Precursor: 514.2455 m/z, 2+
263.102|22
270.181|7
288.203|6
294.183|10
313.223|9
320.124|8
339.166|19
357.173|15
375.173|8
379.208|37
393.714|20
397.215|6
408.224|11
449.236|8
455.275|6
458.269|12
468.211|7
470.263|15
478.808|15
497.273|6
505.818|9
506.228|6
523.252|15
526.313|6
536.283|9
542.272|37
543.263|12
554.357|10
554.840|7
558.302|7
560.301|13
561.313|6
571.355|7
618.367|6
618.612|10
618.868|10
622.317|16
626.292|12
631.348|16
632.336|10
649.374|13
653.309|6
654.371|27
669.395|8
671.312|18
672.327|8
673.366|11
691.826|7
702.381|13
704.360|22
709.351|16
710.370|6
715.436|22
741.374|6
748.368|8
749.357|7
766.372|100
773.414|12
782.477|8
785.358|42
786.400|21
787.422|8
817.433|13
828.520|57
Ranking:
1. ELNEYFGR | 0.99
Modified residues: none; Calculated mass: 1026.4771 Da; Share of listed intensity explained: 19%; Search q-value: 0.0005; Neutral mass: 1026.476 Da; Order not shown by the fragments: E1-L2, F6-R8
Peak annotations: 785.36 -> y(6); 379.21 -> y(3); 542.27 -> y(4); 339.17 -> b(3)-H2O; 671.31 -> y(5); 357.17 -> b(3); 468.21 -> b(4)-H2O; 653.31 -> y(5)-H2O

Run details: The analysed material came from Myxococcus xanthus. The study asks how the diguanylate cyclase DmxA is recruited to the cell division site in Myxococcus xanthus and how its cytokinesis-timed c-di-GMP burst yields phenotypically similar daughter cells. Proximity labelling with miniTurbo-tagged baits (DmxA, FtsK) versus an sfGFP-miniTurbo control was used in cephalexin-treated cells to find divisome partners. Conditions of this sample: material: cells; treatment: biotin 100 µM and cephalexin 35 µg/ml; time: 4 h; medium: 1% CTT liquid medium; extract: streptavidin enrichment of biotinylated proteins, on-bead tryptic digest. The proteins were cleaved with trypsin. The fragmentation method was HCD, and the measurements were made on Orbitrap Exploris 480.